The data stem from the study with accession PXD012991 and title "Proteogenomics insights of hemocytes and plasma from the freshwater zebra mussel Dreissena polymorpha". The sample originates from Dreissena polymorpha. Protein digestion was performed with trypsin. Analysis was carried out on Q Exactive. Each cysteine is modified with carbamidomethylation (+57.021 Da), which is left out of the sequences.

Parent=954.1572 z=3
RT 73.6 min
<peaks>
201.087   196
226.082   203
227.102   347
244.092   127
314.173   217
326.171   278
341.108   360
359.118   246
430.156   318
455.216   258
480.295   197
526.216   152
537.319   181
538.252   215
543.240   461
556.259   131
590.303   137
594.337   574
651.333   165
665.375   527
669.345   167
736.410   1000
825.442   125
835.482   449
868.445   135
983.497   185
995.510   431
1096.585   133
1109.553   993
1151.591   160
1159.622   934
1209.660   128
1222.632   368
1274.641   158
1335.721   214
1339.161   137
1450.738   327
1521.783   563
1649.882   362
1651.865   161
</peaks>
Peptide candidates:
- LAENDPEVETIKADLINCVAAGGPHVK (very strong)
Modifications: only the fixed ones
Monoisotopic mass: 2859.4437 Da
Matched intensity: 86%
Bond coverage: 15 of 26
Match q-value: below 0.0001
Neutral mass: 2859.450 Da
Order not fixed by the main ion series: L1-E3, N4-D5, P6-I11, P24-K27
Identified fragments:
201.087,int AE
226.082,int EN-H2O
227.102,int PE
244.092,int EN
314.173,b3
326.171,int PEV
341.108,int END-H2O
359.118,int END
430.156,int AEND
455.216,int PEVE
480.295,y4
526.216,b5-NH3
537.319,y5
543.240,b5
556.259,int PEVET
594.337,y6
665.375,y7
669.345,int PEVETI
736.410,y8
825.442,y16++
835.482,y9
995.510,y10
1109.553,y11
1159.622,y22++
1222.632,y12
1335.721,y13
1450.738,y14
1521.783,y15
1649.882,y16